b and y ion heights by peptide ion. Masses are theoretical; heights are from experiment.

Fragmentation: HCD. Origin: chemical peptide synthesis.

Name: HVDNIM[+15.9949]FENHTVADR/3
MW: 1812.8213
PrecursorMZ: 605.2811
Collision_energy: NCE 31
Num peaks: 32
175.119 56 y1
237.135 100 b2
290.146 9 y2
349.683 24 y6 2+
352.162 13 b3
361.183 30 y3
363.666 15 b6 2+
406.704 17 y7 2+
460.251 44 y4
466.204 26 b4
471.225 9 y8 2+
544.760 15 y9 2+
561.299 89 y5
579.289 54 b5
618.277 20 y10 2+
627.272 11 b10 2+
674.819 11 y11 2+
677.796 11 b11 2+
698.358 44 y6
726.324 26 b6
727.330 9 b12 2+
731.841 15 y12 2+
789.354 56 y13 2+
812.401 48 y7
820.362 6 b14 2+
838.888 26 y14 2+
873.392 9 b7
941.444 30 y8
1002.435 4 b8
1088.512 35 y9
1116.478 13 b9
1235.547 15 y10

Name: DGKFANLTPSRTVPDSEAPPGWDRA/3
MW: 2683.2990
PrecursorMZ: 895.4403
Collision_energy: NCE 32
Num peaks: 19
246.156 24 y2
301.151 23 b3
399.698 51 y7 2+
448.219 40 b4
519.256 30 b5
644.836 7 b12 2+
694.370 12 b13 2+
701.337 24 y6
746.383 11 b7
798.389 57 y7
869.426 23 y8
919.445 54 y17 2+
969.969 63 y18 2+
1026.511 41 y19 2+
1083.532 54 y20 2+
1085.501 41 y10
1119.051 100 y21 2+
1192.585 57 y22 2+
1297.581 20 y12

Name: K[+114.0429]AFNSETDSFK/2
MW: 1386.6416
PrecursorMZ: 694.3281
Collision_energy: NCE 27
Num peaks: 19
147.113 10 y1
294.181 7 y2
314.182 34 b2
381.213 18 y3
461.251 26 b3
496.240 5 y4
575.294 6 b4
597.288 11 y5
662.326 7 b5
726.330 9 y6
791.368 5 b6
813.362 29 y7
892.416 4 b7
927.405 39 y8
1007.443 9 b8
1074.474 100 y9
1094.475 4 b9
1145.511 32 y10
1241.543 10 b10